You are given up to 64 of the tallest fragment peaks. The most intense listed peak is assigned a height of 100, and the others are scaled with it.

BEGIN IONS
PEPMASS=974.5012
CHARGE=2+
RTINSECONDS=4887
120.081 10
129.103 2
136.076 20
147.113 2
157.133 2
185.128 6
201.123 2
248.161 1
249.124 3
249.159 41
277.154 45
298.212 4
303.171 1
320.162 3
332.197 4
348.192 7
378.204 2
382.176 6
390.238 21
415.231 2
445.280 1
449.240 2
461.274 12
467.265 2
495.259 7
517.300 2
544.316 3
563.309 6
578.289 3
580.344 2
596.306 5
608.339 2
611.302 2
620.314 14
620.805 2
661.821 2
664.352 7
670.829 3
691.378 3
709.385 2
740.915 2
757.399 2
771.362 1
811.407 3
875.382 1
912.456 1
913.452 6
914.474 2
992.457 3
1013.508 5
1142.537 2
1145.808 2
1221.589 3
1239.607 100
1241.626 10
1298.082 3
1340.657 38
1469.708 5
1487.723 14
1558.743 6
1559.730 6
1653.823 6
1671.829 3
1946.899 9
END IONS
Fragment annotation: y1 (147.11), y2 (248.16), y5 (563.31), y6 (664.35), y7 (811.41), y8 (912.46), y9 (1013.51), y10 (1142.54), y11 (1239.61), y11²⁺ (620.31), y12 (1340.66), y12²⁺ (670.83), y13 (1487.72), y14 (1558.74), y15 (1671.83), b2 (277.15), b3 (390.24), b4 (461.27), b5 (608.34), b6 (709.39), y1-H2O (129.10), y11-H2O (1221.59), y11-H2O²⁺ (611.30), y12-H2O²⁺ (661.82), y13-H2O (1469.71), y14-NH3²⁺ (771.36), y15-H2O (1653.82), b6-H2O (691.38), a2 (249.16), a5 (580.34), int(LA-CO) (157.13), int(LA) (185.13), int(VT) (201.12), int(FT) (249.12), int(ILA) (298.21), int(AFT) (320.16), int(LAF) (332.20), int(ILAF) (445.28), immonium F (120.08), immonium Y (136.08)
Matches: {"YILAFTPETTFTSEVTK": "99%"}
Modified residues: none
Chemical formula: C91H138N18O29
Error: +0.1 ppm
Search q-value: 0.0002
Source protein: ABC transporter domain-containing protein (Dmel\CG1801, Q9VRG5)
Residues: 85-101
Organism: Drosophila melanogaster
Precursor neutral mass: 1946.988 Da
Residues whose order the peaks leave open: Y1-I2, S13-V15

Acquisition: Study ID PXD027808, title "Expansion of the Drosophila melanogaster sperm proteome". Species: Drosophila melanogaster. Sample details: strain: w1118; material: sperm from seminal vesicles; time: 7 days old; medium: cornmeal medium. The digest was prepared with trypsin. Data were collected on Q Exactive.